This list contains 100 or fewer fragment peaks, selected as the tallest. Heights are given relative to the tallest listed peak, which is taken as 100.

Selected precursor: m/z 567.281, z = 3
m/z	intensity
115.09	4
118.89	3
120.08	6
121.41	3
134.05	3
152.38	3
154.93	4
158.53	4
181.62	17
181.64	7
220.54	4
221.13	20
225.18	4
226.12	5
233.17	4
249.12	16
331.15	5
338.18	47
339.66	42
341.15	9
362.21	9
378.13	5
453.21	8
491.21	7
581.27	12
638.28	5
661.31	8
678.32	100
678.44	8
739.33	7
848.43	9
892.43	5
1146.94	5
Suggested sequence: TFLFDDIGIPQDYR (confidence 0.99)
Calculated monoisotopic mass: 1698.8253 Da
Measured neutral mass: 1698.821 Da
Specificity: one end was not made by the enzyme
Stretches of unproven order: T1-F2, F4-D6, G8-I9, Y13-R14
Ions assigned:
* 338.18 = y2
* 453.21 = y3
* 581.27 = y4
* 678.32 = y5
* 339.66 = y5++
* 848.43 = y7
* 249.12 = b2
* 362.21 = b3
* 739.33 = b6
* 331.15 = y5-NH3++
* 661.31 = y11-NH3++
* 221.13 = a2
* 226.12 = int(PQ)
* 341.15 = int(PQD)
* 378.13 = int(FDD)
* 491.21 = int(LFDD)
* 120.08 = immonium F

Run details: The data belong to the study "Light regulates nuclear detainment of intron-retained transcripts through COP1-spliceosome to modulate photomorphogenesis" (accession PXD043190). Material from Arabidopsis thaliana was analysed. The study asks how light and the E3 ligase COP1 control intron retention and nuclear detainment of intron-retained transcripts through the spliceosome during Arabidopsis seedling photomorphogenesis. For this proteomics part, tagged dominant cop1-6 suppressor proteins (DCS1–DCS6) were immunoprecipitated from overexpression lines, and co-purified proteins were identified to define the DCS interactomes and their links to the spliceosome. Immunoprecipitation of tagged DCS proteins, on-bead Lys-C/trypsin digestion, StageTip cleanup; Easy-nLC 1200 with a 35 cm C18 column, 75 min gradient; Orbitrap Eclipse DDA with HCD fragmentation and ion-trap MS2. Protease for the digest: trypsin. The fragments were produced by HCD.